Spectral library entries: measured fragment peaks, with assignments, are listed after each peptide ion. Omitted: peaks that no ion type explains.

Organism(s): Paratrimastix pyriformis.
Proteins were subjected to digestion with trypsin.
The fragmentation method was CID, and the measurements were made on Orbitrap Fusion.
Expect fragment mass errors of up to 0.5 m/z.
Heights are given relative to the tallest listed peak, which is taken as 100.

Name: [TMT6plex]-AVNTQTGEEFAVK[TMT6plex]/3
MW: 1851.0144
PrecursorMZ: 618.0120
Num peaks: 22
376.42 63 y1
457.44 2 y2-H2O
475.34 50 y2
506.86 4 b8-H2O 2+
514.36 1 b3
515.77 7 b8 2+
546.38 21 y3
547.41 2 y3 isotope
571.45 7 b9-H2O 2+
580.33 25 b9 2+
644.98 5 b10-H2O 2+
653.92 41 b10 2+
680.39 7 b11-H2O 2+
689.35 100 b11 2+
693.41 11 y4
694.61 1 y4 isotope
729.89 3 b12-H2O 2+
738.88 74 b12 2+
743.47 9 b5
822.49 2 y5
844.50 4 b6
1030.59 3 b8
Confidence in the match: firm, 99%

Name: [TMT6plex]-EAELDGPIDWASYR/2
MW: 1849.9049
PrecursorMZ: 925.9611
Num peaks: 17
331.33 5 a1
359.27 10 b1
430.26 7 b2
559.30 24 b3
560.20 5 b3 isotope
672.33 11 b4
673.27 5 b4 isotope
682.29 63 y5
787.35 100 b5
788.44 64 b5 isotope
844.38 6 b6
1054.47 5 b8
1064.55 68 y9
1169.64 35 b9
1179.55 7 y10
1292.73 7 y11
1355.76 5 b10
Confidence in the match: firm, 99%